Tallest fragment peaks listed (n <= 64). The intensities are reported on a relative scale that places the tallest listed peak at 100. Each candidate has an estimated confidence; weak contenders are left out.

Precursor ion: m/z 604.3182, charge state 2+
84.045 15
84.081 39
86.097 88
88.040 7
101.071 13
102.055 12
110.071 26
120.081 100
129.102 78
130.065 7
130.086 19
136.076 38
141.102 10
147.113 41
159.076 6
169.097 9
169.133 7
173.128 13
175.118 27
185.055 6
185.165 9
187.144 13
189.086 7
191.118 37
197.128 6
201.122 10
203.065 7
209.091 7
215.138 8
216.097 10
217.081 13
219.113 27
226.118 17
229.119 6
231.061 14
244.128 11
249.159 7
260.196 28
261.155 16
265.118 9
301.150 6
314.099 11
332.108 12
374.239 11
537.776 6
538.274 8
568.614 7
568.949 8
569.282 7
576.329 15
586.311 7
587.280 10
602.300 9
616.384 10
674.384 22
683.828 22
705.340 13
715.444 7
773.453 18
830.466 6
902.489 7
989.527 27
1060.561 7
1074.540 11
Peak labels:
m/z 84.045: imm E-H2O
m/z 84.081: imm K-NH3
m/z 86.097: imm L/I
m/z 102.055: imm E
m/z 120.081: imm F
m/z 129.102: y1-H2O
m/z 130.086: y1-NH3
m/z 147.113: y1
m/z 191.118: a2
m/z 219.113: b2
m/z 244.128: y2-NH3
m/z 261.155: y2
m/z 301.150: int. VSN
m/z 374.239: y3
m/z 674.384: y6
m/z 773.453: y7
m/z 902.489: y8
m/z 989.527: y9
m/z 1060.561: y10
Best candidate: FASEVSNVLNK (0.99)
Formula: C53H86N14O18 | Calculated monoisotopic mass: 1206.6245 Da | Error: -2.2 ppm | Intensity explained: 53% | Cleavages seen: 8 of 10 | Protein match: Signal transducing adapter molecule 1 (STAM, Q92783) | Taxon: Homo sapiens | Measured neutral mass: 1206.622 Da | Termini: one end was not made by the enzyme | Order not shown by the fragments: S6-V8

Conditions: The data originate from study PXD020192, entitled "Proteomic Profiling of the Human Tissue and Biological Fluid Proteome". organism=Homo sapiens. Sample details: material: frontal cortex; clinical group: normal. Protease: trypsin. Tandem mass spectra were obtained on Q Exactive HF by means of HCD fragmentation.